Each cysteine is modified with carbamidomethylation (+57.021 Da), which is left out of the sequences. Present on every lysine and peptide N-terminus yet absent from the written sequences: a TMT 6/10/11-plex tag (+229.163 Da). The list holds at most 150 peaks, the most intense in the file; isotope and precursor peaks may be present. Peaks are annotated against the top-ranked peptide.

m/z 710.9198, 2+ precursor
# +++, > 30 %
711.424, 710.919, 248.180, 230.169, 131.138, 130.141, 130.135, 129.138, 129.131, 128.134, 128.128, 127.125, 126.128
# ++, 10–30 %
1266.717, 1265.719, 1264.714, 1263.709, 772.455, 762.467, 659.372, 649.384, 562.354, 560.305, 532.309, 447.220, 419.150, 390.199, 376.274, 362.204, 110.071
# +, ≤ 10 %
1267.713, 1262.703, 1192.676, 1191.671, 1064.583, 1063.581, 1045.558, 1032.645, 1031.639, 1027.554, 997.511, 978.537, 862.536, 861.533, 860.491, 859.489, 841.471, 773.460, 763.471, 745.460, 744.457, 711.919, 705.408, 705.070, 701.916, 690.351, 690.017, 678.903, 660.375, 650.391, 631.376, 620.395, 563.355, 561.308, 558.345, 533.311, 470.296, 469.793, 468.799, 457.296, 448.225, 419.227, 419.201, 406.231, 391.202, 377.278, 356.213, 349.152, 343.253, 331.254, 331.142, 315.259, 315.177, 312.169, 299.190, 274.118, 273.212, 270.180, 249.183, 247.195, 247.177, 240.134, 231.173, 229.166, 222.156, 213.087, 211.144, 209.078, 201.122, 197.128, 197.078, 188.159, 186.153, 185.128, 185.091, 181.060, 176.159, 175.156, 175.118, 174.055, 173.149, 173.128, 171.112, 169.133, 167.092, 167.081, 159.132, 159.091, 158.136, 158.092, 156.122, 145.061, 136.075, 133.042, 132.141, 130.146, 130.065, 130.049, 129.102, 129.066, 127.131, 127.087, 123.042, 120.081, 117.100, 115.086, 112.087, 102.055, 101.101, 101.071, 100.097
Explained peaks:
* 376.274 = y1 +K
* 562.354 = y2 +W
* 649.384 = y3 +S
* 762.467 = y4 +L
* 861.533 = y5 +V
* 1031.639 = y7 +GL
* 390.199 = b1 +C
* 447.220 = b2 +G
* 560.305 = b3 +L
* 659.372 = b4 +V
* 772.455 = b5 +L
* 859.489 = b6 +S
* 1045.558 = b7 +W
* 631.376 = y3-H2O
* 744.457 = y4-H2O
* 841.471 = b6-H2O
* 1027.554 = b7-H2O
* 362.204 = a1
* 419.227 = a2
* 532.309 = a3
* 701.916 = prec-H2O^2+
* 710.919 = prec^2+
* 171.112 = internal GL
* 173.128 = internal LS-CO
* 201.122 = internal LS
* 270.180 = internal GLV
* 274.118 = internal SW
* 133.042 = immonium C(cam)
* 159.091 = immonium W
* 230.169 = intact tag
* 126.128 = reporter
* 127.125 = reporter
* 127.131 = reporter
* 128.128 = reporter
* 128.134 = reporter
* 129.131 = reporter
* 129.138 = reporter
* 130.135 = reporter
* 130.141 = reporter
* 130.146 = reporter
* 131.138 = reporter
* 132.141 = reporter isotope
* 231.173 = intact tag isotope
* 377.278 = y1 isotope
* 391.202 = b1 isotope
* 448.225 = b2 isotope
* 533.311 = a3 isotope
* 561.308 = b3 isotope
* 563.355 = y2 isotope
* 650.391 = y3 isotope
* 660.375 = b4 isotope
* 711.424 = prec^2+ isotope
* 711.919 = prec^2+ 2nd isotope
* 745.460 = y4-H2O isotope
* 763.471 = y4 isotope
* 773.460 = b5 isotope
* 860.491 = b6 isotope
* 862.536 = y5 isotope
* 1032.645 = y7 isotope
Candidate: CGLVLSWK
Match confidence: 0.99
PTMs: only the fixed ones
Theoretical neutral mass: 1419.8314 Da
Mass error: -4.5 ppm
Share of listed intensity explained: 81%
Protein match: RNA-binding protein 25 (Rbm25, B2RY56)
Taxon: Mus musculus

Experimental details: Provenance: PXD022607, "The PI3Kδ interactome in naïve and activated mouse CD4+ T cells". The specimen is from Mus musculus. The sample: material: CD4+ T cell blasts; extract: streptavidin affinity purification; mixed: p110δ-AviTag vs control pull-down, unstimulated vs TCR-stimulated. The proteins had been digested by trypsin. Data were collected with HCD fragmentation on Q Exactive Plus.